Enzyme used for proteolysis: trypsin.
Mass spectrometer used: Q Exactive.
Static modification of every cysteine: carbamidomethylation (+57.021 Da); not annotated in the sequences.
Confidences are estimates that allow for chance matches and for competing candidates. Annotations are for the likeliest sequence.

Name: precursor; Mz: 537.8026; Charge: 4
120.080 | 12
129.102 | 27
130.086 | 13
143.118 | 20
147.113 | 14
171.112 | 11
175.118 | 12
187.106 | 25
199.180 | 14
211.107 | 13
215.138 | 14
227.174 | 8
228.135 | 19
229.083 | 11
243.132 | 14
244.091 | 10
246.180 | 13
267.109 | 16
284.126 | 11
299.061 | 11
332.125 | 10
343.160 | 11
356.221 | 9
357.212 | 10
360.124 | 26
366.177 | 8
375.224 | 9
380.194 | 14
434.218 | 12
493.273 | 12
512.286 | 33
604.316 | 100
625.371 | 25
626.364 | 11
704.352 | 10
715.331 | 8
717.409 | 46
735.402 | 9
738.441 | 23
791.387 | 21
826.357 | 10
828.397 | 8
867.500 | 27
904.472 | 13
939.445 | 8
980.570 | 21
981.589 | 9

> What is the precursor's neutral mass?
The calculation (m/z − 1.00728) × 4 returns 2147.181 Da.

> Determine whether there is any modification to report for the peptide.
No modifications to list.

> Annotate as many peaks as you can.
- 147.113: y1
- 246.180: y2
- 375.224: y3
- 512.286: y4
- 625.371: y5
- 738.441: y6
- 867.500: y7
- 980.570: y8
- 228.135: b2
- 343.160: b3
- 129.102: y1-H2O
- 130.086: y1-NH3
- 357.212: y3-H2O
- 211.107: b2-NH3
- 356.221: internal-ELL
- 366.177: internal-HEV
- 380.194: internal-LHE

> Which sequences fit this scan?
VQDVENKELLLEILHEVK
Assignment confidence: 0.99
Other candidates: nothing close

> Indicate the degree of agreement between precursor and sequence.
Computed m/z 537.8032, giving -1.2 ppm error.

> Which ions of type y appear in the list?
y1, y2, y3, y4, y5, y6, y7 and y8.

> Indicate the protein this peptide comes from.
ERO1-like protein alpha (Ero1a, Q8R4A1), residues 331 to 348.

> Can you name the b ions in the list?
b2 and b3.